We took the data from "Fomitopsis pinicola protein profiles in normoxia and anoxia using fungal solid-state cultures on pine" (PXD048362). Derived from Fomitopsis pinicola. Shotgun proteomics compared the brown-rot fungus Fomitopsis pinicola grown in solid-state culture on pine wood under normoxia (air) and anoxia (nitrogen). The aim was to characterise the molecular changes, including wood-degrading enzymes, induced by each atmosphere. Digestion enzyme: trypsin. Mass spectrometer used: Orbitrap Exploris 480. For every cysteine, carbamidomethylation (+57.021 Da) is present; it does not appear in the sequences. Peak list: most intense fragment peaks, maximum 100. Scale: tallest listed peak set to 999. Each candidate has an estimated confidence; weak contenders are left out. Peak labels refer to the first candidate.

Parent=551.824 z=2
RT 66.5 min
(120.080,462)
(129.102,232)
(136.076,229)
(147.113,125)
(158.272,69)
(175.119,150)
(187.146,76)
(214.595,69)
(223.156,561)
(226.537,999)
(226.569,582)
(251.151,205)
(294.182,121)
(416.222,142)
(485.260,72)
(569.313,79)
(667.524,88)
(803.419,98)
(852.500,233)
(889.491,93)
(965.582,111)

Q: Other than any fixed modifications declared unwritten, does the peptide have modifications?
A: No, none.

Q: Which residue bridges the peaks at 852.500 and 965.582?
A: gap=113.082; residue=leucine or isoleucine (L/I); residue mass=113.084

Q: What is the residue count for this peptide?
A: Residues: 10.

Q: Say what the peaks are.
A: 147.11 is y1, 294.18 is y2, 569.31 is y5, 852.50 is y8, 965.58 is y9, 251.15 is b2, 129.10 is y1-18, 223.16 is a2, 120.08 is Imm-F

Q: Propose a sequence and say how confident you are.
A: HIAVLGFAFK (0.99)

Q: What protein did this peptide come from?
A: UDP-glucose 6-dehydrogenase (DAEQUDRAFT_770783, A0A165KKD4, Daedalea quercina), residues 334 to 343; number of other genes with the same peptide: 1.

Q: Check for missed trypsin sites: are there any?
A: No missed cleavages.